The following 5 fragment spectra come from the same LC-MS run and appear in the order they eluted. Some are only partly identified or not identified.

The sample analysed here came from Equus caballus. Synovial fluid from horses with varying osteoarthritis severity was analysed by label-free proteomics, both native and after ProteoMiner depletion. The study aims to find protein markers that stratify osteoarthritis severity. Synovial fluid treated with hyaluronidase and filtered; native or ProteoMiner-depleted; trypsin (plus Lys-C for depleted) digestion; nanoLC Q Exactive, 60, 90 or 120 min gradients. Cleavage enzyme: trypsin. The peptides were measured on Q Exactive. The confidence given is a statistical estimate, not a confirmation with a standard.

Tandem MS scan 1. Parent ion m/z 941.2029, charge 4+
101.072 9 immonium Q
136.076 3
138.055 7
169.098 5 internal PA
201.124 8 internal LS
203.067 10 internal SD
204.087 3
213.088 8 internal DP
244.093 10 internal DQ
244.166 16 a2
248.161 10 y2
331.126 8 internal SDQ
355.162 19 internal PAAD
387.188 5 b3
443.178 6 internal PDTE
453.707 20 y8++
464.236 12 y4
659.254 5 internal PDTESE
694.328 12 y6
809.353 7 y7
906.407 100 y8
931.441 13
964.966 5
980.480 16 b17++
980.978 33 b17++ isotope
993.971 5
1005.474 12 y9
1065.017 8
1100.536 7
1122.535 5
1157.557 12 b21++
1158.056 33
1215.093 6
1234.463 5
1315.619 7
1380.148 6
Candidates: {"[+57.0215]-TLDPEHLGQNGVQREEVPAADLSDQVPDTESETK": 0.35}
Neutral mass: 3760.782 Da

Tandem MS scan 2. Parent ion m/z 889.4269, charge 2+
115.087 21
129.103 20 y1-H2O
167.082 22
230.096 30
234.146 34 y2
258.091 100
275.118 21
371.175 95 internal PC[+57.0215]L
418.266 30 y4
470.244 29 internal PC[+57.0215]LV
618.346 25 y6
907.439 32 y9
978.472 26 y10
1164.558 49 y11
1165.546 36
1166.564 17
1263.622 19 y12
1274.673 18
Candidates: {"GSPC[+57.0215]LVWASSDAEALSK": 0.90}
Intensity explained: 58%; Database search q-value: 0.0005; Neutral mass: 1776.839 Da; Residues whose order the peaks leave open: G1-L5, S9-D11, A12-E13, A14-L15, S16-K17

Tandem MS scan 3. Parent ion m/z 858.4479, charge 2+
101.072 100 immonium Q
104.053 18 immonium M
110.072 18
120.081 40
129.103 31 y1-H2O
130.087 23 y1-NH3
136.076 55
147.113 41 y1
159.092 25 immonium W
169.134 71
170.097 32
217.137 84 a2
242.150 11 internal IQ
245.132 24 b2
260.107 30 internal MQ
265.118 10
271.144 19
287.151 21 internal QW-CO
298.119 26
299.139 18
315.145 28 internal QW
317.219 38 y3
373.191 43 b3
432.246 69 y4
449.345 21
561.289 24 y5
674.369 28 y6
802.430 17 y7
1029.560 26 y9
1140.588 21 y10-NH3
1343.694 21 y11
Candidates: {"IMQWQNIQLEN[+0.9840]GLK": 0.99}
Intensity explained: 70%; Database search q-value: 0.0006; Neutral mass: 1714.881 Da; Residues whose order the peaks leave open: I1-M2, W4-Q5, N6-I7, G12-L13

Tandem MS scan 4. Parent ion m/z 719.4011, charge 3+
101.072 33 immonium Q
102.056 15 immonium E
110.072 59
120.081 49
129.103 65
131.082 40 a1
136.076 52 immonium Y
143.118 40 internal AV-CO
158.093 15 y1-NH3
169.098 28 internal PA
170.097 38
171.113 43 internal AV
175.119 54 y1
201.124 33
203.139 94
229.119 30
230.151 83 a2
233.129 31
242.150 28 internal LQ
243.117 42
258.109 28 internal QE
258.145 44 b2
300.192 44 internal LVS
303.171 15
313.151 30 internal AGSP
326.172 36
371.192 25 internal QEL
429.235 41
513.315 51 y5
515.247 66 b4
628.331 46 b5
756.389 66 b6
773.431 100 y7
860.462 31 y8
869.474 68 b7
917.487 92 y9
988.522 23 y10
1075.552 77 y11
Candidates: {"[+57.0215]-TVQELQLLVSAGSPYPAVAR": 0.55, "TVQE[+57.0215]LQLLVSAGSPYPAVAR": 0.20}
The doubt is over which residue is modified.
Neutral mass: 2155.181 Da

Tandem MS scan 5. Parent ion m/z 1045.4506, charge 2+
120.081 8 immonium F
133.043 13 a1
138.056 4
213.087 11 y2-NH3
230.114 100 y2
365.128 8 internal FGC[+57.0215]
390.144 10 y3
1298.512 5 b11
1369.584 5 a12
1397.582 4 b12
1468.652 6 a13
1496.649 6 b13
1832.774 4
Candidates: {"C[+57.0215]RDLGSFSEN[+0.9840]MVVFGC[+57.0215]PN": 0.75}
Neutral mass: 2088.887 Da